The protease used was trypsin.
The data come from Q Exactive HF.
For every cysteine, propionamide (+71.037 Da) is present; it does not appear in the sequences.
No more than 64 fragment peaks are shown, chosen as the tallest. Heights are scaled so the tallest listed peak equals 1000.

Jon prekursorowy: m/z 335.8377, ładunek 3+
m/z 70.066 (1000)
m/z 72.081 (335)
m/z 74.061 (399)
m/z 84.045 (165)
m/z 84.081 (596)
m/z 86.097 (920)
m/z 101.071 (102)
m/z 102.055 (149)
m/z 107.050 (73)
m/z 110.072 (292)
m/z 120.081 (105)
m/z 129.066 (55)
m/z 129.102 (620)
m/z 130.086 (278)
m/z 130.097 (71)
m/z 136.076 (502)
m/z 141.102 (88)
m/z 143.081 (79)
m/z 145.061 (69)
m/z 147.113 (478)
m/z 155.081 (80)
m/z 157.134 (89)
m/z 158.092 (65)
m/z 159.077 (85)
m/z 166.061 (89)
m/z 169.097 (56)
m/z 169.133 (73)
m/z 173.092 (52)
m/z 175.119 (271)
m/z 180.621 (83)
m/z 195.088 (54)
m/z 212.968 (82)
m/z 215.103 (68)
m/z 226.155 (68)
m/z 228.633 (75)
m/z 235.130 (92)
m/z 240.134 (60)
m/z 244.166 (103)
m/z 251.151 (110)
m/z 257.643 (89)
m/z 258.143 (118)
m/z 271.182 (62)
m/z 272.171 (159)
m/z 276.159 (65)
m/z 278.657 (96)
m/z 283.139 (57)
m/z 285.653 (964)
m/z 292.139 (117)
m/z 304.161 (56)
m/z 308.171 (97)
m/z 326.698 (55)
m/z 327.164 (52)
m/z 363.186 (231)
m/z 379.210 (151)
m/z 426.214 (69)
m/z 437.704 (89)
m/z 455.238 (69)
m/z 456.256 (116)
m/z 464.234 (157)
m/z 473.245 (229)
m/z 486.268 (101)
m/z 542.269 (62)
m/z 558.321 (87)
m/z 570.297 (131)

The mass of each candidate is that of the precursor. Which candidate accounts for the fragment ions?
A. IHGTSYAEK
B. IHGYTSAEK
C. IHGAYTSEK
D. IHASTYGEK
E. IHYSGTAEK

C
Count the b and y ions that match: 5 for A, 5 for B, 9 for C, 4 for D and 4 for E.

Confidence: 99%
Assignments: y1 = 147.113, y1 2+ = 74.061, y2 = 276.159, y3 = 363.186, y4 = 464.234, b2 = 251.151, b3 = 308.171, b4 = 379.210, b5 = 542.269, y1-H2O = 129.102, y1-NH3 = 130.086, y2-H2O = 258.143, y3-H2O 2+ = 173.092, y8-H2O 2+ = 437.704, imm E-H2O = 84.045, imm K-NH3 = 84.081, imm L/I = 86.097, imm E = 102.055, imm H = 110.072, imm Y = 136.076